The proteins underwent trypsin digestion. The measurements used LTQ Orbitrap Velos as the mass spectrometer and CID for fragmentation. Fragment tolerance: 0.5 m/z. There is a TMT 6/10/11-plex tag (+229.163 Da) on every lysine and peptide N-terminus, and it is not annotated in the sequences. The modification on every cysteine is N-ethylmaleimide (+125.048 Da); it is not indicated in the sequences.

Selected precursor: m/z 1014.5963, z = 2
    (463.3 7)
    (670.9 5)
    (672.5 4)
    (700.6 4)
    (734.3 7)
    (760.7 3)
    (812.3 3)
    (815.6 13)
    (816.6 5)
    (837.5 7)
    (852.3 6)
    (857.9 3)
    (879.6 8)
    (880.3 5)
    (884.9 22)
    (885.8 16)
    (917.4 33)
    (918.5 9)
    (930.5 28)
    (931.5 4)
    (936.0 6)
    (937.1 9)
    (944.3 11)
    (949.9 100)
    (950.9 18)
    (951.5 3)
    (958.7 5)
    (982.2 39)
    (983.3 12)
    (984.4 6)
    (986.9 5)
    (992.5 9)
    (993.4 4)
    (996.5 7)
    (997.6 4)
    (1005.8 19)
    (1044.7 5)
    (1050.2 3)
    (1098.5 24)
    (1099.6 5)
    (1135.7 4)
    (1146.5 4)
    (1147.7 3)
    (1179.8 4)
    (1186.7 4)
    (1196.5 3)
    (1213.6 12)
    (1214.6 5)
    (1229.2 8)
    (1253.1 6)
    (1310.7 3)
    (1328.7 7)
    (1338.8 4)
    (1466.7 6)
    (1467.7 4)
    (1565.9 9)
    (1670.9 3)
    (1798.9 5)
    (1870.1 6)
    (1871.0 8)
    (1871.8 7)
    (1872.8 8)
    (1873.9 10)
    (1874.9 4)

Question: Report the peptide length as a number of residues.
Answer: 11 amino acid residues.

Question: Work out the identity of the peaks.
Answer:
463.3  y2
700.6  b2
815.6  b3
816.6  b3 13C
837.5  y5
930.5  b4
931.5  b4 13C
1005.8  p-18^2
1044.7  b5
1098.5  y7
1099.6  y7 13C
1213.6  y8
1214.6  y8 13C
1310.7  y9-18
1328.7  y9
1338.8  b7
1466.7  b8
1467.7  b8 13C
1565.9  b9

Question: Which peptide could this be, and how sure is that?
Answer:
1. LKDDNFFQVSK [99%]

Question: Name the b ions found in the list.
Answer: b2, b3, b4, b5, b7, b8 and b9.

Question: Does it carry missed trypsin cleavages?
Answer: Number missed: 1, directly after K2.

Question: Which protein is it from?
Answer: Riboflavin kinase (Rfk, Q8CFV9), residues 138 to 148.